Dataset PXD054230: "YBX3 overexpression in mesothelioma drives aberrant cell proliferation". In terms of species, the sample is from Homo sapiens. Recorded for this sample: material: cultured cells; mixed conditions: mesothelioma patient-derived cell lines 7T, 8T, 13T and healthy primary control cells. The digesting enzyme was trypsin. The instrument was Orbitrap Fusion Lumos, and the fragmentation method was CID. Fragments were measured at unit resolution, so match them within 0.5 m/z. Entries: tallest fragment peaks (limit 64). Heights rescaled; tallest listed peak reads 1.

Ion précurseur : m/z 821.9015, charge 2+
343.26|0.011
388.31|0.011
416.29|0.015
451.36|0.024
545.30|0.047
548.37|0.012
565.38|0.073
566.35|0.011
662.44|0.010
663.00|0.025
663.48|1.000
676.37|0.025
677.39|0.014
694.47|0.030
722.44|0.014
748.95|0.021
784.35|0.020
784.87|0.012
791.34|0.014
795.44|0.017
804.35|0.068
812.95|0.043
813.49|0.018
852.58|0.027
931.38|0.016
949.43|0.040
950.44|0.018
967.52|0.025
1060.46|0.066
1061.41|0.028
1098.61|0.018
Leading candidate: (+304.21)-AGNDENYSAELR
Posterior probability: 0.90
Mods: a TMTpro tag on the N-terminus
Chemical formula: C62[13C]7H108N18[15N]2O26
Theoretical neutral mass: 1641.7919 Da
Error: -2.1 ppm
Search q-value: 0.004
Observed mass: 1641.788 Da
Order taken from the database: A1-E5, N6-R12
Fragment ions: p-H2O²⁺ at 812.95, y7 at 852.58